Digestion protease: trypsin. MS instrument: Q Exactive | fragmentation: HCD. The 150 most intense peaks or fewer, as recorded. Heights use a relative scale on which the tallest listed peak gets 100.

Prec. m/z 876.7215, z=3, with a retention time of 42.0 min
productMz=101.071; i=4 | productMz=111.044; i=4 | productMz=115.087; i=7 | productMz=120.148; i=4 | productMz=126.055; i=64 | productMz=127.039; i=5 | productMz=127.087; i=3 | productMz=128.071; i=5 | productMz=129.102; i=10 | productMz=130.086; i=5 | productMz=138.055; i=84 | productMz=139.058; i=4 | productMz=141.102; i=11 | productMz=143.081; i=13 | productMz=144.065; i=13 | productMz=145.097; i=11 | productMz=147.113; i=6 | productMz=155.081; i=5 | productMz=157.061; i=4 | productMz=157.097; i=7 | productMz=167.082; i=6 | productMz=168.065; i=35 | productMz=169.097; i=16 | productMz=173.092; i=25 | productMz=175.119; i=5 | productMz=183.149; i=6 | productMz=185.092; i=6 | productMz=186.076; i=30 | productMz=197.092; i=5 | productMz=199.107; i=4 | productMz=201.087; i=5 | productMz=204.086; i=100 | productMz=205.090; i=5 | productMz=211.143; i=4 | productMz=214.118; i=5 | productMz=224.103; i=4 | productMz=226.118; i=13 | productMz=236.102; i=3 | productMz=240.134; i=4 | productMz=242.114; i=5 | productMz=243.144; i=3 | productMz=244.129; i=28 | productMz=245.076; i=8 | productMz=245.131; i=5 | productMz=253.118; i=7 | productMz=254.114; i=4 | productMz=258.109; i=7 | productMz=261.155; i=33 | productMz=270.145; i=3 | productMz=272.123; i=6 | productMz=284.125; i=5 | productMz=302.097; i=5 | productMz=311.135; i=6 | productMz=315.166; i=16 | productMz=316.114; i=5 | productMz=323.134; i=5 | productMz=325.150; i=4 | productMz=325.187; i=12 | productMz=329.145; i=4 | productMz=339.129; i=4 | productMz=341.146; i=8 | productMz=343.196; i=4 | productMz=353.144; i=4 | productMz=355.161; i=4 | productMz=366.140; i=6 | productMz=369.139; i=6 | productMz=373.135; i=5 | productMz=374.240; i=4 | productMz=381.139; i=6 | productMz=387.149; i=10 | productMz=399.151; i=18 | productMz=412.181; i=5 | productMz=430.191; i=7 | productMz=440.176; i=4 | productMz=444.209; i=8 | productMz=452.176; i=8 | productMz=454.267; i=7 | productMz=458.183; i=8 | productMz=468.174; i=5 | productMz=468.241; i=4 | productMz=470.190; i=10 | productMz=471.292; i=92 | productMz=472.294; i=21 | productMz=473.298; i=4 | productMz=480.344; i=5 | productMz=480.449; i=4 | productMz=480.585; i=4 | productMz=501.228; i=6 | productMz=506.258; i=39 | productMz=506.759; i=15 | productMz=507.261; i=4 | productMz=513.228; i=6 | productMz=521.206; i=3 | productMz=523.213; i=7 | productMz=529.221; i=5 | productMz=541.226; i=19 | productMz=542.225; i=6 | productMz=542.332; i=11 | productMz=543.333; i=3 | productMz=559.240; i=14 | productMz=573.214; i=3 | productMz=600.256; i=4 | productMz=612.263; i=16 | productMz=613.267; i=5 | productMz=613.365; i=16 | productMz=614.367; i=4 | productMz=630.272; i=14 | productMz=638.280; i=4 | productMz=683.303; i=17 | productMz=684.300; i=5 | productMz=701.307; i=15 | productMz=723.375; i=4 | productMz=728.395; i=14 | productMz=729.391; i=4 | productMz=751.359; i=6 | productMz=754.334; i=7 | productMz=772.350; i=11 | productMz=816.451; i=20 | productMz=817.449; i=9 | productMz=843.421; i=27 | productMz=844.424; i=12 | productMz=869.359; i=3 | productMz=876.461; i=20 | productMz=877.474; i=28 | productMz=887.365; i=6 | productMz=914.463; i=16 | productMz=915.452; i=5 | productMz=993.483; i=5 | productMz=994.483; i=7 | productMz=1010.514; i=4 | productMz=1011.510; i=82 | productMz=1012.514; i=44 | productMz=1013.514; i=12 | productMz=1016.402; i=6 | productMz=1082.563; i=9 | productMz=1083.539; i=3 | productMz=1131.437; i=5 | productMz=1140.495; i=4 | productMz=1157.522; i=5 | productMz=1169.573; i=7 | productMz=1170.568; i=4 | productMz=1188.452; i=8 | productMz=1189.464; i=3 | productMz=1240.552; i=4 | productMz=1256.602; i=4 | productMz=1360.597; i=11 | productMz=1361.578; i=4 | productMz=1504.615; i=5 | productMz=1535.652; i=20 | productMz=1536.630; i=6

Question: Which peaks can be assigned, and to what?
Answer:
147.11	y1
261.16	y2
374.24	y3
471.29	y4
542.33	y5
613.37	y6
728.40	y7
843.42	y8
914.46	y9
1011.51	y10
506.26	y10++
1082.56	y11
1169.57	y12
1256.60	y13
1157.52	y24++
173.09	b2
244.13	b3
315.17	b4
444.21	b5
559.24	b6
630.27	b7
701.31	b8
772.35	b9
887.37	b10
1016.40	b11
1131.44	b12
1188.45	b13
129.10	y1-H2O
130.09	y1-NH3
243.14	y2-H2O
454.27	y4-NH3
993.48	y10-H2O
994.48	y10-NH3
155.08	b2-H2O
226.12	b3-H2O
541.23	b6-H2O
612.26	b7-H2O
683.30	b8-H2O
754.33	b9-H2O
869.36	b10-H2O
145.10	a2
115.09	int AA-CO
141.10	int AP-CO
143.08	int AA
157.10	int PS-CO
167.08	int PS-H2O
169.10	int AP
183.15	int PI-CO
185.09	int PS
201.09	int AE
211.14	int PI
214.12	int AAA
224.10	int GPS-H2O
240.13	int APA
242.11	int GPS
245.08	int ED
254.11	int AAE-H2O
258.11	int DAA
272.12	int AAE
284.13	int PAN(+0.98)
302.10	int EDG
316.11	int AED
325.19	int PIN
329.15	int DAAA
355.16	int APAN(+0.98)
373.14	int AN(+0.98)DA
387.15	int AAED
399.15	int EDGP
430.19	int PSSSA
470.19	int PAN(+0.98)DA
245.13	b3 13C
472.29	y4 13C
473.30	y4 13C2
506.76	y10++ 13C
507.26	y10++ 13C2
542.23	b6-H2O 13C
543.33	y5 13C
613.27	b7-H2O 13C
614.37	y6 13C
844.42	y8 13C
1012.51	y10 13C
1013.51	y10 13C2
1170.57	y12 13C
1189.46	b13 13C

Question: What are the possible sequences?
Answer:
- TAAAEDAAADEDGPSSSAPAN(+0.98)DAAPINK (prob. 0.99)

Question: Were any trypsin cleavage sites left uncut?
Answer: Missed cleavages: none.

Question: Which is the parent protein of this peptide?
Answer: Zinc finger CCCH domain-containing protein 15 homolog (CG8635, Q7JWR9), residues 356 to 383.